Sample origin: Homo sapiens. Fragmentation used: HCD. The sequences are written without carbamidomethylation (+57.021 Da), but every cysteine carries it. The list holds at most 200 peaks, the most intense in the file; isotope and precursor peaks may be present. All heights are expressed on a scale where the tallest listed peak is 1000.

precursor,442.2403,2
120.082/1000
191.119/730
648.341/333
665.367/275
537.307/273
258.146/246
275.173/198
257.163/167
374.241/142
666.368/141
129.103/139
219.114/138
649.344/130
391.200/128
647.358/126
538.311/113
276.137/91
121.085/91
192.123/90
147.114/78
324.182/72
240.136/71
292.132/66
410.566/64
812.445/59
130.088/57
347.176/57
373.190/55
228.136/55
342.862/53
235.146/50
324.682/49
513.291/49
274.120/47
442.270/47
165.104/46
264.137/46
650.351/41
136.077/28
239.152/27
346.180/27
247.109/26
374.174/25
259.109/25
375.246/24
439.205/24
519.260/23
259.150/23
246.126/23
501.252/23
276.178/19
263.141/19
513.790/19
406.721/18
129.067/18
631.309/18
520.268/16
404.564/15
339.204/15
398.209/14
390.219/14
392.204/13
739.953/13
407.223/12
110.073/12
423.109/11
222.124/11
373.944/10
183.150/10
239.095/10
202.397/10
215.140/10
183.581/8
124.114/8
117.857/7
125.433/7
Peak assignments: 147.114 is y1 +K; 275.173 is y2 +Q; 374.241 is y3 +V; 537.307 is y4 +Y; 665.367 is y5 +Q; 812.445 is y6 +F; 406.721 is y6++; 219.114 is b2 +AF; 347.176 is b3 +Q; 129.103 is y1-H2O; 130.088 is y1-NH3; 257.163 is y2-H2O; 258.146 is y2-NH3; 648.341 is y5-NH3; 398.209 is y6-NH3++; 191.119 is a2; 228.136 is int VQ; 235.146 is int YV-CO; 263.141 is int YV; 264.137 is int QY-CO; 276.137 is int FQ; 292.132 is int QY; 391.200 is int QYV; 439.205 is int FQY; 519.260 is int QYVQ; 120.082 is immonium F; 136.077 is immonium Y; 121.085 is immonium F isotope; 192.123 is a2 isotope; 259.150 is y2-NH3 isotope; 276.178 is y2 isotope; 375.246 is y3 isotope; 392.204 is int QYV isotope; 407.223 is y6++ isotope; 520.268 is int QYVQ isotope; 538.311 is y4 isotope; 649.344 is y5-NH3 isotope; 650.351 is y5-NH3 2nd isotope; 666.368 is y5 isotope
Peptide call: AFQYVQK
Confidence in the match: 0.99
Modifications: none; Theoretical neutral mass: 882.4600 Da; Protein match: Cathepsin K (CTSK, P43235); Residues: 185-191; Protein's organism: Homo sapiens